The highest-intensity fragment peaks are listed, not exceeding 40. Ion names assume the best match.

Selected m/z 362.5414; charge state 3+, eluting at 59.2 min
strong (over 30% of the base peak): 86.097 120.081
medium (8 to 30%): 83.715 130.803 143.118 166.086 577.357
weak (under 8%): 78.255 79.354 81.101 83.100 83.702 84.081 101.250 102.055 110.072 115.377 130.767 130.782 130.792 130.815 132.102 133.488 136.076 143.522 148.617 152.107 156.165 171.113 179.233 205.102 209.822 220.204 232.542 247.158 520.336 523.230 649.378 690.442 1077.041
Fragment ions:
166.09	y1
171.11	b2
577.36	b5
690.44	b6
143.12	a2
520.34	int. LRHL
86.10	Imm-L/I
102.06	Imm-E
110.07	Imm-H
120.08	Imm-F
First choice: AVLRHLETF, probability 95%
Modifications: none; Chemical formula: C50H80N14O13; Calculated monoisotopic mass: 1084.6029 Da; Share of listed intensity explained: 66%; Bonds covered: 4 of 8; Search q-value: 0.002; From protein: Cyclin-dependent kinase 6 (CDK6, Q00534); Residues the ladder does not order: A1-V2, L3-H5, E7-T8

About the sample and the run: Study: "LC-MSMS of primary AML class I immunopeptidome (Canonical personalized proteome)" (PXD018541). The sample is from Homo sapiens. Recorded for this sample: material: leukemic blasts; clinical group: acute myeloid leukemia; extract: MHC class I peptides. The workflow contained no protease digestion step. The measurements were made on Q Exactive HF.